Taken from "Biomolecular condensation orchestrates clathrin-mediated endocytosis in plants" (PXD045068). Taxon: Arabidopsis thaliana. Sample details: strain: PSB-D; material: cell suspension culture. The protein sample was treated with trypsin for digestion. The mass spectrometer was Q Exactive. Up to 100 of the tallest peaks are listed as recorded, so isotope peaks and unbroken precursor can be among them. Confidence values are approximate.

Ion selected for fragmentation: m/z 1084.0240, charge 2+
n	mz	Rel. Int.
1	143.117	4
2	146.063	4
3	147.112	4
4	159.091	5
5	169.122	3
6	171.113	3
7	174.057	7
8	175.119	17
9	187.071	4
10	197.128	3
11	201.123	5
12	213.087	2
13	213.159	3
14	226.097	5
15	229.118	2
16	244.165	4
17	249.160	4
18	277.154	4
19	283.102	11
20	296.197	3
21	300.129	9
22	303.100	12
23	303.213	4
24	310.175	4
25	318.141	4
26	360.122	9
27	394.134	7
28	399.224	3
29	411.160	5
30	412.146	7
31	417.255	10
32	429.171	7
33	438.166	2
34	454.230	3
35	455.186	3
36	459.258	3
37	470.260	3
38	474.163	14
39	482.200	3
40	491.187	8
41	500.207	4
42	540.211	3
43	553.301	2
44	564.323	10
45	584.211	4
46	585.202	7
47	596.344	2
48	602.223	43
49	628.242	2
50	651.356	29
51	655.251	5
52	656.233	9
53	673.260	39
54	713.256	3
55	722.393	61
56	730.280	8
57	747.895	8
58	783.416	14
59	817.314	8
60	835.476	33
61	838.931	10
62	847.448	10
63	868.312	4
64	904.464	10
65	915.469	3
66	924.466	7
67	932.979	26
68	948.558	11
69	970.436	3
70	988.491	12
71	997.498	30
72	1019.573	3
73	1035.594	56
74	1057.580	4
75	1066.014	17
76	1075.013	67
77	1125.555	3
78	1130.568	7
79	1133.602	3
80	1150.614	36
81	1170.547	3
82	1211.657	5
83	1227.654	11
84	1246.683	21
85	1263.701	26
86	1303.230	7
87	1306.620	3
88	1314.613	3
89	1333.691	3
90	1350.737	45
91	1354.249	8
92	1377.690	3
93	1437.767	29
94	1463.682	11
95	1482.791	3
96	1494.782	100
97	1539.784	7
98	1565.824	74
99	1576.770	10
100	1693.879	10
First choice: (+42.01)-MEGNQAGSSLDSLIASFNKR, probability 99%
Modifications: acetylation on the N-terminus
Calculated monoisotopic mass: 2166.0375 Da
Precursor mass error: -1.9 ppm
Intensity explained: 80%
Neutral mass: 2166.033 Da
Order not fixed by the main ion series: none
Fragment ions: y1 (175.119), y2 (303.213), y3 (417.255), y4 (564.323), y5 (651.356), y6 (722.393), y7 (835.476), y8 (948.558), y9 (1035.594), y10 (1150.614), y11 (1263.701), y12 (1350.737), y13 (1437.767), y14 (1494.782), y14^2+ (747.895), y15 (1565.824), y15^2+ (783.416), y16 (1693.879), y16^2+ (847.448), y17^2+ (904.464), y18^2+ (932.979), y19^2+ (997.498), b1 (174.057), b2 (303.100), b3 (360.122), b4 (474.163), b5 (602.223), b6 (673.260), b7 (730.280), b8 (817.314), y10-NH3 (1133.602), y11-NH3 (1246.683), y16-NH3^2+ (838.931), y18-NH3^2+ (924.466), y19-H2O^2+ (988.491), b5-H2O (584.211), b5-NH3 (585.202), b6-H2O (655.251), b6-NH3 (656.233), b7-NH3 (713.256), a1 (146.063), parent-H2O^2+ (1075.013), int EG (187.071), int SL (201.123), int LD (229.118), int GNQ (300.129), int EGNQ (429.171)